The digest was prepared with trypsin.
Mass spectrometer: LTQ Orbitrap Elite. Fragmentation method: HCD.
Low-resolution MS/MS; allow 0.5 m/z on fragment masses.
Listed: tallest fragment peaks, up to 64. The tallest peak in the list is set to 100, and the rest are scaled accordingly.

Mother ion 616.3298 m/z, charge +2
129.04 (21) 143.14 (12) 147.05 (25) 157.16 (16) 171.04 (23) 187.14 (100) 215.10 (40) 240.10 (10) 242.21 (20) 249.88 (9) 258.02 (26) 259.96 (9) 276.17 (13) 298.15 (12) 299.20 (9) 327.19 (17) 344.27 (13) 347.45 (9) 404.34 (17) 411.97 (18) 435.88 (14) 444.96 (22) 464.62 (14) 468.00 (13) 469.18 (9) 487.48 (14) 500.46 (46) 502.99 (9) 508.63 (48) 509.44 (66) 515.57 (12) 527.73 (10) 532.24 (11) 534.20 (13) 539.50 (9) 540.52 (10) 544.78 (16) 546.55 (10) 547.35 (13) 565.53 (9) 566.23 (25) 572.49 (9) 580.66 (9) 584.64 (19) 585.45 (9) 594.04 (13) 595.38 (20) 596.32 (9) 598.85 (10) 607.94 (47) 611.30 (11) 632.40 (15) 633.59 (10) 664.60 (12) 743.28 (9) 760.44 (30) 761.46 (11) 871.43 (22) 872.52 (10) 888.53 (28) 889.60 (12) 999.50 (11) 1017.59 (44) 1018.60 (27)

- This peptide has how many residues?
  10 residues in total.

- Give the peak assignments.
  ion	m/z
y1	147.05
y2	276.17
y3	404.34
y5	632.40
y6	760.44
y7	888.53
y7(2+)	444.96
y8	1017.59
y8(2+)	509.44
b2	215.10
b3	344.27
y1-H2O	129.04
y7-NH3	871.43
y8-H2O	999.50
y8-H2O(2+)	500.46
a2	187.14
y6 iso1	761.46
y7-NH3 iso1	872.52
y7 iso1	889.60
y8 iso1	1018.60

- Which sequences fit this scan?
  TLEQQVEKEK [almost certain]

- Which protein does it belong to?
  DivIVA family protein (Ccel_2210, B8I4P8, Ruminiclostridium cellulolyticum), residues 100 to 109.

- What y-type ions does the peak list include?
  y1, y2, y3, y5, y6, y7 and y8.

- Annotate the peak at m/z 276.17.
  Identity of m/z 276.17: y2 - the last 2 residues (EK), charge 1+.